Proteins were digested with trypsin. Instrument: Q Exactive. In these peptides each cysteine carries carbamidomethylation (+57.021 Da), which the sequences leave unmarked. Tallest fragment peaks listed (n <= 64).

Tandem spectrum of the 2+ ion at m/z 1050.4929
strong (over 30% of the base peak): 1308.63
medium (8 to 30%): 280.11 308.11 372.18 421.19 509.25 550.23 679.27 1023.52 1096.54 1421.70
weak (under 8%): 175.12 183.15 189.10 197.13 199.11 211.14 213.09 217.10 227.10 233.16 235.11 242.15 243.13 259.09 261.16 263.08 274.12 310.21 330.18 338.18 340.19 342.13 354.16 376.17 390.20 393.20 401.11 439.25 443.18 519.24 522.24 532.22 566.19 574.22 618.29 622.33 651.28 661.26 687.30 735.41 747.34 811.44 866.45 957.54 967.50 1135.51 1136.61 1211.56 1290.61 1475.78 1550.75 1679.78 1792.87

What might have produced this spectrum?
CFIEEIPDETMIIGNYR, 99%

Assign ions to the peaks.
[(175.12, "y1"), (338.18, "y2"), (509.25, "y4"), (622.33, "y5"), (735.41, "y6"), (866.45, "y7"), (967.50, "y8"), (1096.54, "y9"), (1211.56, "y10"), (1308.63, "y11"), (1421.70, "y12"), (1550.75, "y13"), (1679.78, "y14"), (1792.87, "y15"), (308.11, "b2"), (421.19, "b3"), (550.23, "b4"), (679.27, "b5"), (1290.61, "y11-H2O"), (532.22, "b4-H2O"), (661.26, "b5-H2O"), (280.11, "a2"), (393.20, "a3"), (522.24, "a4"), (651.28, "a5"), (183.15, "internal IP-CO"), (211.14, "internal IP"), (213.09, "internal PD"), (233.16, "internal FI-CO"), (243.13, "internal IE"), (259.09, "internal EE"), (261.16, "internal FI"), (340.19, "internal EIP"), (342.13, "internal PDE"), (354.16, "internal IEE-H2O"), (372.18, "internal IEE"), (390.20, "internal FIE"), (443.18, "internal PDET"), (519.24, "internal FIEE"), (574.22, "internal PDETM"), (687.30, "internal PDETMI")]